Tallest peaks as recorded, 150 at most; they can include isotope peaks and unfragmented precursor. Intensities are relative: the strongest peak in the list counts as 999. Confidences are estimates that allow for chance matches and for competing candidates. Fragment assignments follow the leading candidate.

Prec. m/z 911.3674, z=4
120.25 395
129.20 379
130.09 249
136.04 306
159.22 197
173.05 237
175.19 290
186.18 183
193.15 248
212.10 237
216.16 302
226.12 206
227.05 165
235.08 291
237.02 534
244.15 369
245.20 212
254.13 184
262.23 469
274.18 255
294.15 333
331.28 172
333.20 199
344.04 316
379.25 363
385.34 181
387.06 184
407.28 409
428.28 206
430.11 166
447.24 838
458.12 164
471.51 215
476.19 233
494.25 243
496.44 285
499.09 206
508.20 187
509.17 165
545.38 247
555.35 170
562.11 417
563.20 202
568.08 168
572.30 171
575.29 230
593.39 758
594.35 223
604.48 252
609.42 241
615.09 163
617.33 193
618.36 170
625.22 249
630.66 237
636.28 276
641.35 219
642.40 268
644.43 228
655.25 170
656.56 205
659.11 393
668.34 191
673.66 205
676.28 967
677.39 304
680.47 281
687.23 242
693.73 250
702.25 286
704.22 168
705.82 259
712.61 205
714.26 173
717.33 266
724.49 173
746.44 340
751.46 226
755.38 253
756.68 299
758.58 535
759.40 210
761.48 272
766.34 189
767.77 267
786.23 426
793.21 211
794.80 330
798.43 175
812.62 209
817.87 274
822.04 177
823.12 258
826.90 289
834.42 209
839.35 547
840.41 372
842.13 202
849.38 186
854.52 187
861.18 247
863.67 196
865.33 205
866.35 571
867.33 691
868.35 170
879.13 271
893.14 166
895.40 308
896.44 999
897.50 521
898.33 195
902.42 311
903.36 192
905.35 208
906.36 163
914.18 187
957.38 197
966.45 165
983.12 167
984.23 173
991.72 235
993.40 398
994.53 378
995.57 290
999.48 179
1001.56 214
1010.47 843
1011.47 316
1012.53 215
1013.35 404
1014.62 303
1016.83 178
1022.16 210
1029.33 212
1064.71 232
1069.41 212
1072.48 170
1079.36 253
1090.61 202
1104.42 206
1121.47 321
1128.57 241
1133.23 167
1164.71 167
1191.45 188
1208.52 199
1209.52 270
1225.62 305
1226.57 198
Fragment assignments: 120.25: imm. F | 136.04: imm. Y | 175.19: y1 | 237.02: b2 | 262.23: y2 | 294.15: b3 | 333.20: y3 | 407.28: b4 | 447.24: y4 | 494.25: b5 | 562.11: y5 | 563.20: y5 isotope | 575.29: b6-H2O | 593.39: b6 | 594.35: b6 isotope | 676.28: y6 | 677.39: y6 isotope | 680.47: b7 | 751.46: b8 | 839.35: y7 | 840.41: y7 isotope | 866.35: b9 | 896.44: y8 | 897.50: y8 isotope | 1010.47: y9 | 1011.47: y9 isotope | 1013.35: b10 | 1128.57: b11 | 1225.62: y11 | 1226.57: y11 isotope
Peptide call: VHGISVSADFDS(+79.97)DNEDNEDGSFSQNGYNDNASR
Posterior probability: 60%
Runners-up: VHGISVSADFDSDNEDNEDGS(+79.97)FSQNGYNDNASR (confidence 30%); VHGISVSADFDSDNEDNEDGSFS(+79.97)QNGYNDNASR (confidence 10%)
Source protein: Epsin-3 (ENT3, P47160) | Residues: 192-224 | Neutral mass: 3641.440 Da

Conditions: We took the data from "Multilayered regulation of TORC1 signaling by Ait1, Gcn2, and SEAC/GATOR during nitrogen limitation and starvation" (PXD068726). The material is from Saccharomyces cerevisiae. The proteins underwent trypsin digestion. Data were collected on Orbitrap Fusion Lumos. The fragment scans are low resolution (about ±0.5 m/z).